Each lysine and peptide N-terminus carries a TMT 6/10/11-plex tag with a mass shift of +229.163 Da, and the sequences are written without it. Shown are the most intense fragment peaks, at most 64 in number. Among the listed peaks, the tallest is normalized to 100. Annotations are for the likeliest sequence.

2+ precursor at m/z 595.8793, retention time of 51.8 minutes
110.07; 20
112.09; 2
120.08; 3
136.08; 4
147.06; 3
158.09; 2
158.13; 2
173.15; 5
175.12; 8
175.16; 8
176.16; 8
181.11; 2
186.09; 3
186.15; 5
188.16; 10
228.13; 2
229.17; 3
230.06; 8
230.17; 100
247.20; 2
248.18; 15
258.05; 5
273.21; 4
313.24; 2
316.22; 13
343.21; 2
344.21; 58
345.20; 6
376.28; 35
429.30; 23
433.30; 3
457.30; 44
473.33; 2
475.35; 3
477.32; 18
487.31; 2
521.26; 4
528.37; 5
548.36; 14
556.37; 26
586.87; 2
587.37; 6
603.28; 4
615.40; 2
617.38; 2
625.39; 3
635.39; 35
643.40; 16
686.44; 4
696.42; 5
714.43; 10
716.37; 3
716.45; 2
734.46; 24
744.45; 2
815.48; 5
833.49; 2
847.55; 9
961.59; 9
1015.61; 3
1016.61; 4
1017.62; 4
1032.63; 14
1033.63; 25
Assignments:
376.28 y1
477.32 y2
548.36 y3
635.39 y4
734.46 y5
847.55 y6
344.21 b1
457.30 b2
556.37 b3
643.40 b4
714.43 b5
815.48 b6
617.38 y4-18
716.45 y5-18
625.39 b4-18
696.42 b5-18
316.22 a1
429.30 a2
528.37 a3
615.40 a4
686.44 a5
586.87 prec-18^2
587.37 prec-17^2
230.17 cleaved tag
Match: NIVSATK
How sure: 99%
Other contenders: none found
Modifications: only the fixed ones
Calculated monoisotopic mass: 1189.7436 Da
Error: +0.4 ppm
Share of listed intensity explained: 68%
Stretches of unproven order: none

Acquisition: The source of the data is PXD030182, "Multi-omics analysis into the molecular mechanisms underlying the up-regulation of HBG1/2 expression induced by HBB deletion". In terms of species, the sample is from Homo sapiens. The sample: strain: HUDEP2; material: cells; mixed conditions: wild type and HBB knockout. Proteins were proteolysed with trypsin. For these measurements the instrument was LTQ Orbitrap and fragmentation was done by HCD.